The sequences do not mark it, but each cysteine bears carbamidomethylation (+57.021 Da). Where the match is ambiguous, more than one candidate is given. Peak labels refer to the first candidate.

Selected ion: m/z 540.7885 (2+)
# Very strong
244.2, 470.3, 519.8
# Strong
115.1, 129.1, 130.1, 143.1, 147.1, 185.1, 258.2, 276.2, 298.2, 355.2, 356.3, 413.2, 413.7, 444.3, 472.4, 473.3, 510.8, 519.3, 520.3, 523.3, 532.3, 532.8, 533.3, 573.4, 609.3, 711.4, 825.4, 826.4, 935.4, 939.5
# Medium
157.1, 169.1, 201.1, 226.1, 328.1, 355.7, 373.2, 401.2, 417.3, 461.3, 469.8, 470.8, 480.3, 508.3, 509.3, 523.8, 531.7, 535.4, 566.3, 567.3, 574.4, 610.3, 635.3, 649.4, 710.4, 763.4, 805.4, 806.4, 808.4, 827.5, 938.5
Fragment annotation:
ion	m/z
y1 +K	147.1
y2 +E	276.2
y4 +PV	472.4
y5 +T	573.4
y6 +H	710.4
y6(2+)	355.7
y7 +D	825.4
y7(2+)	413.2
y8 +I	938.5
y8(2+)	469.8
b1 +(carb)-V	143.1
b4 +IDH	508.3
b5 +T	609.3
b7 +PV	805.4
y1-H2O	129.1
y2-H2O	258.2
y7-NH3	808.4
a1	115.1
a4	480.3
prec-H2O(2+)	531.7
Likeliest peptide: (carb)-VIDHTPVEK
Match confidence: good, 85%
Elemental formula: C47H77N13O16 | Calculated mass: 1079.5611 Da | Precursor error: +1.2 ppm | Intensity explained: 26% | Cleavages seen: 7 of 8 | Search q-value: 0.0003 | Observed mass: 1079.562 Da | Residues the ladder does not order: P6-V7

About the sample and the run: Biological source: Homo sapiens. The digesting enzyme was trypsin. Measured on Orbitrap Fusion Lumos (HCD). Fragments were measured at unit resolution, so match them within 0.5 m/z.